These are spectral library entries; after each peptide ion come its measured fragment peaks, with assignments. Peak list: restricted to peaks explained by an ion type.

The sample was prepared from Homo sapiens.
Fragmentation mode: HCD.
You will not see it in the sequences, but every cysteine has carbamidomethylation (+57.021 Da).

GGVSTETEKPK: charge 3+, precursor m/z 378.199
115.050:15 [b2]
129.102:92 [y1-18]
130.087:4 [y1-17]
147.113:5 [y1]
157.097:4 [int(GV)]
159.113:9 [int(VS-28)]
161.092:43 [int(ST-28)]
169.097:3 [int(VS-18)]
171.076:32 [int(ST-18)]
187.107:10 [int(VS)]
189.087:38 [int(ST)]
203.103:16 [int(TE-28)]
213.087:5 [int(TE-18)]
214.118:10 [b3]
226.156:23 [y2-18]
231.098:22 [int(TE)]
244.166:51 [y2]
354.251:3 [y3-18]
357.195:26 [y6-18^2]
359.193:4 [y10^3]
366.201:4 [y6^2]
372.260:31 [y3]
407.720:25 [y7-18^2]
416.725:31 [y7^2]
451.235:34 [y8-18^2]
460.240:80 [y8^2]
483.293:9 [y4-18]
501.307:17 [y4]
584.342:6 [y5-18]
602.352:87 [y5]
713.379:31 [y6-18]
731.394:100 [y6]
832.439:17 [y7]
919.474:15 [y8]
Est. probability: 0.99

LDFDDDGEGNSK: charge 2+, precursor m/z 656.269
120.081:100 [imm. F]
129.102:17 [y1-18]
130.087:5 [y1-17]
147.113:17 [y1]
201.124:46 [a2]
229.118:64 [b2]
234.145:10 [y2]
235.106:32 [int(DF-28)]
263.103:20 [int(DF)]
330.179:7 [y3-18]
348.189:6 [y3]
405.210:44 [y4]
542.215:6 [y10^2]
706.300:34 [y7]
821.326:64 [y8]
918.347:8 [y9-18]
936.356:96 [y9]
1083.422:80 [y10]
1198.451:59 [y11]
Est. probability: 0.99

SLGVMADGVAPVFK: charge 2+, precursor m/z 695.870
120.081:6 [imm. F]
129.102:25 [y1-18]
147.113:5 [y1]
169.134:2 [int(PV-28)]
173.129:71 [a2]
187.070:2 [int(AD)]
197.128:11 [int(PV)]
201.124:44 [b2]
228.133:3 [int(GVA)]
258.145:74 [b3]
268.166:5 [int(VAP)]
288.137:6 [int(GVM)]
294.181:40 [y2]
318.113:5 [int(MAD)]
329.218:39 [a4]
339.203:5 [b4-18]
344.198:10 [int(PVF)]
357.214:20 [b4]
393.247:4 [y3]
470.242:6 [b5-18]
472.288:5 [y4-18]
490.302:100 [y4]
561.341:43 [y5]
660.410:5 [y6]
717.430:38 [y7]
832.456:45 [y8]
903.493:71 [y9]
1034.531:72 [y10]
Est. probability: 0.90

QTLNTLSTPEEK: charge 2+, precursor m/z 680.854
129.102:9 [y1-18]
147.113:20 [y1]
202.118:8 [a2]
212.104:14 [b2-18]
230.114:23 [b2]
258.147:14 [y2-18]
276.156:15 [y2]
325.188:14 [b3-18]
502.252:100 [y4]
541.262:46 [b5-17]
603.300:35 [y5]
690.334:89 [y6]
803.412:46 [y7]
904.468:22 [y8]
1018.501:21 [y9]
1131.587:36 [y10]
Est. probability: 0.99

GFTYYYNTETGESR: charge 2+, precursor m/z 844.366
120.081:7 [imm. F]
136.076:30 [imm. Y]
177.102:15 [a2]
205.097:14 [b2]
237.122:16 [int(TY-28)]
262.151:18 [y2]
265.119:8 [int(TY)]
288.134:34 [b3-18]
306.146:37 [b3]
448.214:7 [y4]
451.197:22 [b4-18]
549.263:18 [y5]
678.305:19 [y6]
779.357:25 [y7]
876.364:8 [y8-17]
893.396:70 [y8]
1039.439:9 [y9-17]
1056.458:100 [y9]
1219.522:58 [y10]
Est. probability: 0.99

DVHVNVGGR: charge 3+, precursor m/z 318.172
110.073:24 [imm. H]
112.089:3 [imm. R-17]
145.088:1 [y3^2]
158.095:16 [y1-17]
175.121:20 [y1]
187.110:16 [a2]
209.142:7 [int(VH-28)]
214.122:1 [int(VN)]
215.118:6 [y2-17]
232.143:25 [y2]
237.138:11 [int(VH)]
272.137:6 [y3-17]
289.166:100 [y3]
334.155:7 [b3-18]
351.183:3 [int(HVN)]
352.166:38 [b3]
388.234:10 [y4]
451.235:19 [b4]
502.279:6 [y5]
537.285:3 [a5]
565.280:25 [b5]
601.353:3 [y6]
Est. probability: 0.99